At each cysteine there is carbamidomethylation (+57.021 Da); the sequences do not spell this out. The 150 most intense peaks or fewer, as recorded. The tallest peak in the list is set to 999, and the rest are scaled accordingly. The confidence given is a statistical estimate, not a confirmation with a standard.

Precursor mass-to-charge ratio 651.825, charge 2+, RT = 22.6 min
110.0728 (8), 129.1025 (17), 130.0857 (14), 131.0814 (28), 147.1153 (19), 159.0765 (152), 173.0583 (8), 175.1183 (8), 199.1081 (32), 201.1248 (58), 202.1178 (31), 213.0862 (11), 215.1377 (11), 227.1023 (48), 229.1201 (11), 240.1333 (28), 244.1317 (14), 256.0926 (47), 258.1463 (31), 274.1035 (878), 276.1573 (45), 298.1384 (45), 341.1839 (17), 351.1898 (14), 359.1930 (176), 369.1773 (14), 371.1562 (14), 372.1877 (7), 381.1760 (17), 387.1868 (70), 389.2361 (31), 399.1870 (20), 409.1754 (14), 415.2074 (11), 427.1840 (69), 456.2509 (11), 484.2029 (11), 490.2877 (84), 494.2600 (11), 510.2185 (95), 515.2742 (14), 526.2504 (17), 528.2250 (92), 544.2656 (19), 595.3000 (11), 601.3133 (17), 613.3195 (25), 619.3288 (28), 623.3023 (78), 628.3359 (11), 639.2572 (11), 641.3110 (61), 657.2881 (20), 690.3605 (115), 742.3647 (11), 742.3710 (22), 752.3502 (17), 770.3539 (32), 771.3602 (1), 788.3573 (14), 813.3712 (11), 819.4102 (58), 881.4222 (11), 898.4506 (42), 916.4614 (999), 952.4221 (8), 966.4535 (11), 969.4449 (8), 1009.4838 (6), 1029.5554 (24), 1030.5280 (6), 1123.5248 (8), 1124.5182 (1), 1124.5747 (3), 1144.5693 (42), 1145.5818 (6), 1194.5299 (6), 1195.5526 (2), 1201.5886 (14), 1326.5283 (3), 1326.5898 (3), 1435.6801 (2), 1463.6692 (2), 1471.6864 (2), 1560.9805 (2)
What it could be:
1. TGDIPEAETIEK	0.99
Mods: none
Monoisotopic mass: 1301.6351 Da
Share of listed intensity explained: 80%
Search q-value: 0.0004
From protein: Uncharacterized protein LOC101491024 (LOC101491024, A0A3Q7X8L0)
Species: Cicer arietinum
Fragment ions: y8 (916.4614) | b3 (274.1035) | a4 (359.1930) | b2 (159.0765) | y6 (690.3605) | y4 (490.2877) | b4 (387.1868) | PEAE internal (427.1840) | PEAETI internal (641.3110) | DI-CO internal (201.1248) | y7 (819.4102) | PE internal (227.1023) | b3-H2O (256.0926) | y2 (276.1573) | PEA internal (298.1384) | y10 (1144.5693) | y8-H2O (898.4506) | PE-CO internal (199.1081) | y3 (389.2361) | y2-H2O (258.1463) | a2 (131.0814) | y5 (619.3288) | y9 (1029.5554) | y1 (147.1153) | y1-H2O (129.1025) | y5-H2O (601.3133) | y1-NH3 (130.0857) | b4-H2O (369.1773) | y9²⁺ (515.2742) | y11 (1201.5886) | TI internal (215.1377) | DI internal (229.1201) | b8 (813.3712) | b10-H2O (1009.4838) | y10 iso1 (1145.5818)

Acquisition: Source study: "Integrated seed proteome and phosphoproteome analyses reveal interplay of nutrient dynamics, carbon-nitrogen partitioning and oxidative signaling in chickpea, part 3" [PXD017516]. The sample comes from Cicer arietinum. Phenol extraction with methanolic ammonium acetate precipitation, TFE-based in-solution trypsin digestion, TiO2 phosphopeptide enrichment; LC-MS/MS on TripleTOF 6600. Digestion of the proteins employed trypsin. Instrument = TripleTOF 6600.